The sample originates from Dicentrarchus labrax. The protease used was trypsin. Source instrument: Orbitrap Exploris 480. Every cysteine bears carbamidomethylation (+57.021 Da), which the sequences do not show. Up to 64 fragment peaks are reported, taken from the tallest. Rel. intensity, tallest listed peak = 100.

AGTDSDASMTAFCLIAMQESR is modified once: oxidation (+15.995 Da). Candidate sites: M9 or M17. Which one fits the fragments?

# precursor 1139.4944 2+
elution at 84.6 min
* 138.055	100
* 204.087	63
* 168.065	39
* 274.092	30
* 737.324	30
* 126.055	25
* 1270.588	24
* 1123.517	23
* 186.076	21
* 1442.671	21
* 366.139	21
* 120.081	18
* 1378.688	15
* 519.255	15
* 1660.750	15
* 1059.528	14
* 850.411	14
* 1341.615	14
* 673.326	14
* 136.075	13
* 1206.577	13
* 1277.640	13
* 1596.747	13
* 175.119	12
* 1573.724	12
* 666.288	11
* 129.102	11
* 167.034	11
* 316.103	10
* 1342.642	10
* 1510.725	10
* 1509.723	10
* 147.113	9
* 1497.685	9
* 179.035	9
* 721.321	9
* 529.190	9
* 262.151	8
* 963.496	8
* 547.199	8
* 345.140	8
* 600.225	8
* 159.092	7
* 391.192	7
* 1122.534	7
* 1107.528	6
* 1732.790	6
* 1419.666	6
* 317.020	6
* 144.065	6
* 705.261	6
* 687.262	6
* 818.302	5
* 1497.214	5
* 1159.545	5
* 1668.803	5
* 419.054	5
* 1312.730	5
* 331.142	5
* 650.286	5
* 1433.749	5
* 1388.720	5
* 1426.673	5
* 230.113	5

The site of modification is M17; the peptide is AGTDSDASMTAFCLIAM[Oxidation]QESR. The observation of y6 at 737.324, y9 at 1123.517 and y10 at 1270.588 is consistent with M17 and inconsistent with M9.

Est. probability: 99%
Fragment matches:
mz,ion
120.081,imm. F
175.119,y1
230.113,b3
262.151,y2
345.140,b4
391.192,y3
519.255,y4
529.190,b6-H2O
547.199,b6
600.225,b7-H2O
666.288,y5
673.326,y6-CH4SO
687.262,b8-H2O
705.261,b8
737.324,y6
818.302,b9-H2O
850.411,y7
963.496,y8
1059.528,y9-CH4SO
1123.517,y9
1270.588,y10
1341.615,y11
1442.671,y12
1509.723,y13-CH4SO
1510.725,y13-CH4SO M+1
1573.724,y13
1596.747,y14-CH4SO
1660.750,y14